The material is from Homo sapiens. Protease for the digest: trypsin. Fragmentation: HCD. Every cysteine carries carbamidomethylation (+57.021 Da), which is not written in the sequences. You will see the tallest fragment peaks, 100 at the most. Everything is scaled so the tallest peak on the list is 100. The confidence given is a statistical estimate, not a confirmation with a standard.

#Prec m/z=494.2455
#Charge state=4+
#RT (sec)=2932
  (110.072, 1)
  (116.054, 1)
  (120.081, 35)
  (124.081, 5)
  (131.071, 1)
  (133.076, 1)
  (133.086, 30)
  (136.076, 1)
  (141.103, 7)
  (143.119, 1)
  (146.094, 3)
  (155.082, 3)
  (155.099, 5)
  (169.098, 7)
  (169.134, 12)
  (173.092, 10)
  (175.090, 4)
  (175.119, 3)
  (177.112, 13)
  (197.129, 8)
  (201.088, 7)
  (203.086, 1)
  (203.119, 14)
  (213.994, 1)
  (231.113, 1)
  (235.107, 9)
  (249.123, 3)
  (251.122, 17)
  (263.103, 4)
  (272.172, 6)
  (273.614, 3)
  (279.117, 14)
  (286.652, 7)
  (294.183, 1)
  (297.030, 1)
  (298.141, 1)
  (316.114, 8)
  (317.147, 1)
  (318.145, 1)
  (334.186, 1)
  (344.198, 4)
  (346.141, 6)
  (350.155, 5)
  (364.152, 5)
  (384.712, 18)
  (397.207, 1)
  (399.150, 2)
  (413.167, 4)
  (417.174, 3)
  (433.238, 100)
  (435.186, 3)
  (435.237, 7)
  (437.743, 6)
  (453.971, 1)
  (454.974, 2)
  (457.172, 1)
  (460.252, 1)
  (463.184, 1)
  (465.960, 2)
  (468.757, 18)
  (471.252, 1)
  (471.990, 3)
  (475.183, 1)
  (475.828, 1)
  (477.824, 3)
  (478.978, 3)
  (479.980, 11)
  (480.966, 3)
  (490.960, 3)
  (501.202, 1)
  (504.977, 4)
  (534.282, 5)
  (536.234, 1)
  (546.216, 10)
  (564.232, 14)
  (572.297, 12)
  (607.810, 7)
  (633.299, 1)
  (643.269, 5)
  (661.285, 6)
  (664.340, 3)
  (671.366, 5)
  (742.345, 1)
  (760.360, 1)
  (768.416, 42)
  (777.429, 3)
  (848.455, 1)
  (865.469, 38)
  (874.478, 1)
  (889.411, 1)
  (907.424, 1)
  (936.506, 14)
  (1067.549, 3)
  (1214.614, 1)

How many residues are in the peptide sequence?
Residues: 17.

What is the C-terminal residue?
R, arginine.

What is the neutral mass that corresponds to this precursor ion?
Result 1972.953 Da; calc: (m/z − 1.00728) × 4.

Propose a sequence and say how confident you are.
  AEDFTPVFMAPPVHYPR (0.99)

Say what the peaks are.
y1 +R 175.12 | y2 +P 272.17 | y3 +Y 435.24 | y4 +H 572.30 | y4^2+ 286.65 | y5 +V 671.37 | y6 +P 768.42 | y6^2+ 384.71 | y7 +P 865.47 | y7^2+ 433.24 | y8 +A 936.51 | y8^2+ 468.76 | y9 +M 1067.55 | y9^2+ 534.28 | y10 +F 1214.61 | y10^2+ 607.81 | b2 +AE 201.09 | b3 +D 316.11 | b4 +F 463.18 | b5 +T 564.23 | b6 +P 661.29 | b7 +V 760.36 | b8 +F 907.42 | b5-H2O 546.22 | b6-H2O 643.27 | b7-H2O 742.35 | b8-H2O 889.41 | a2 173.09 | a4 435.19 | a5 536.23 | AP-CO internal 141.10 | AP internal 169.10 | PV-CO internal 169.13 | MA-CO internal 175.09 | PV internal 197.13 | MA internal 203.09 | FT-H2O internal 231.11 | DF-CO internal 235.11 | FT internal 249.12 | FM-CO internal 251.12 | DF internal 263.10 | FM internal 279.12 | PPV internal 294.18 | PVH internal 334.19 | PVF internal 344.20 | DFT-H2O internal 346.14 | FMA internal 350.16 | DFT internal 364.15 | imm. H 110.07 | imm. F 120.08 | imm. Y 136.08

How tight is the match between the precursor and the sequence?
The error is +1.2 ppm relative to the theoretical m/z of 494.2449.